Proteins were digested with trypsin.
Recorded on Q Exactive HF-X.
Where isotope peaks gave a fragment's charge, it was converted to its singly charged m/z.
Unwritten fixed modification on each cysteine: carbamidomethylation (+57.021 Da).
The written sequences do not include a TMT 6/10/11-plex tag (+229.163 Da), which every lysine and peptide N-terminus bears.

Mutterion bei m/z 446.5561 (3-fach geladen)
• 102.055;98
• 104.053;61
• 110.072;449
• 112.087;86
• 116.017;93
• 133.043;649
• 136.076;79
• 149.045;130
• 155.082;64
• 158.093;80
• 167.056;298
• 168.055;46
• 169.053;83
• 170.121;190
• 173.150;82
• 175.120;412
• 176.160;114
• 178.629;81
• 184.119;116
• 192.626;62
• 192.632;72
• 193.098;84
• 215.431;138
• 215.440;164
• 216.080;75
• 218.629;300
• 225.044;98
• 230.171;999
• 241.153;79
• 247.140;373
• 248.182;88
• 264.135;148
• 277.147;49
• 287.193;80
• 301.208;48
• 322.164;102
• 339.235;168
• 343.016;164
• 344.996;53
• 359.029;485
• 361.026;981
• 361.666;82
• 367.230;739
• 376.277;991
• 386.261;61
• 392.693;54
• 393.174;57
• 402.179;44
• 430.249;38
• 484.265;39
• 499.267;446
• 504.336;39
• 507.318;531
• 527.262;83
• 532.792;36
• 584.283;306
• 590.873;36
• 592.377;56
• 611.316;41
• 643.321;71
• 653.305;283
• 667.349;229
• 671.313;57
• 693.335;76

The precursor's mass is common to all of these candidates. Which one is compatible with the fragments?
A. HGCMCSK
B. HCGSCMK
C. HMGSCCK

Answer: B

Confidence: confident
Peaks accounted for:
y1 +K: 376.277
y2 +M: 507.318
y3 +C: 667.349
b1 +H: 367.230
b1²⁺: 184.119
b2 +C: 527.262
b2²⁺: 264.135
b3 +G: 584.283
b4 +S: 671.313
b4-H2O: 653.305
a1: 339.235
a2: 499.267
a4: 643.321
immonium M: 104.053
immonium H: 110.072
immonium C(cam): 133.043
cleaved tag: 230.171